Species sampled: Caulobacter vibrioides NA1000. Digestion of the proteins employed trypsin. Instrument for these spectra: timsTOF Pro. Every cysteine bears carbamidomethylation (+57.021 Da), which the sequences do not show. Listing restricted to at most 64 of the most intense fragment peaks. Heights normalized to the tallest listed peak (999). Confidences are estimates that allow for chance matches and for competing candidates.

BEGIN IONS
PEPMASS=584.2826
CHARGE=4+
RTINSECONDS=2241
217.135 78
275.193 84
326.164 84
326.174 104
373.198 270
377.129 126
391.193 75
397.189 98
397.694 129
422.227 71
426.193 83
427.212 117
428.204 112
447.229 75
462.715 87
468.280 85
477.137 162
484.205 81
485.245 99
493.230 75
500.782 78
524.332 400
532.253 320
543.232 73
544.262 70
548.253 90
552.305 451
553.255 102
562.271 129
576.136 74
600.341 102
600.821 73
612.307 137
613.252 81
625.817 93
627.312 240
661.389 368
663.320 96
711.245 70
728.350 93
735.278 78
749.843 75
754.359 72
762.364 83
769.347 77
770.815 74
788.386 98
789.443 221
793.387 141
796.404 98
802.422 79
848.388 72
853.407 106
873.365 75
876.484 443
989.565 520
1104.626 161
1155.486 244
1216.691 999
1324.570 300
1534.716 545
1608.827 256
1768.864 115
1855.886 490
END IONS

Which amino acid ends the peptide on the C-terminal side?
R = arginine.

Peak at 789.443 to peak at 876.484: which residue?
The spacing of 87.041 matches serine (S), whose residue mass is 87.032.

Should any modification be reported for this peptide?
No.

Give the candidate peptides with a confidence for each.
MISFSCNDYLNLSQHHLVR
Match probability: 99%

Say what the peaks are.
a2 = 217.14 | internal SCND = 477.14 | y4 = 524.33 | b5-18 = 548.25 | y9^2 = 552.31 | y10-17^2 = 600.34 | y5 = 661.39 | y6 = 789.44 | y13-17^2 = 796.40 | y7 = 876.48 | y8 = 989.57 | y10 = 1216.69 | y13 = 1608.83 | y14 = 1768.86 | y15 = 1855.89

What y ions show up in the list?
y4, y5, y6, y7, y8, y9, y10, y13, y14 and y15.

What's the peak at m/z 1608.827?
m/z 1608.827 represents y13, namely the last 13 residues (NDYLNLSQHHLVR), charge 1+.

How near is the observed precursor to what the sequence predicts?
With a calculated m/z of 584.2834, the error comes to -1.4 ppm.

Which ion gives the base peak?
m/z 1216.691 represents y10, namely the last 10 residues (LNLSQHHLVR), charge 1+.